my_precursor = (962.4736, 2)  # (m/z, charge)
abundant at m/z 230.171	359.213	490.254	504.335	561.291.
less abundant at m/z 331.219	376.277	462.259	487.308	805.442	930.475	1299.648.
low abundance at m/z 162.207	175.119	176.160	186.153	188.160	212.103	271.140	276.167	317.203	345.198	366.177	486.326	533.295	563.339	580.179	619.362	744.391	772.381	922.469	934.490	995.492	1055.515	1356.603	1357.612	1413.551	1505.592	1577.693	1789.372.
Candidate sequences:
1. [TMT6plex]-EMAPNM[Oxidation]AEWDQK[TMT6plex] (99%)
Modified residues: a TMT 6/10/11-plex tag on the N-terminus, oxidation on M6 and a TMT 6/10/11-plex tag on K12; Chemical formula: C77[13C]8H132N18[15N]2O26S2; Monoisotopic mass: 1922.9272 Da; Error: +2.8 ppm; Explained intensity: 88%; Backbone bonds with an ion: 9 of 11; From protein: Isobutyryl-CoA dehydrogenase, mitochondrial (Acad8, Q9D7B6); Order not shown by the fragments: P4-N5, M6-A7
Matched peaks: 376.277 is y1, 504.335 is y2, 619.362 is y3, 805.442 is y4, 934.490 is y5, 359.213 is b1, 490.254 is b2, 561.291 is b3, 772.381 is b5, 486.326 is y2-18, 487.308 is y2-17, 1299.648 is y9-64, 1356.603 is b10-64, 331.219 is a1, 462.259 is a2, 533.295 is a3, 744.391 is a5, 930.475 is prec-64(2+), 212.103 is internal PN, 230.171 is tag ion, 1357.612 is b10-64+i

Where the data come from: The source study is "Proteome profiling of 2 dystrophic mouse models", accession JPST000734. Biological source: Mus musculus. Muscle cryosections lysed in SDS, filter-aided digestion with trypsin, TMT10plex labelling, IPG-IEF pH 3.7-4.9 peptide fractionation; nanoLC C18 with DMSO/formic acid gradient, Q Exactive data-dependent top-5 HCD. Conditions of this sample: strain: C57BL/6 background; material: tibialis anterior muscle; health: mixed: healthy and Duchenne muscular dystrophy models; time: 80 weeks of age; multiplexed genotypes: wild type, mdx, mdx52 (3 mice each); fraction: IEF fraction 27. Protease for the digest: trypsin. Acquisition details: instrument Q Exactive, fragmentation HCD.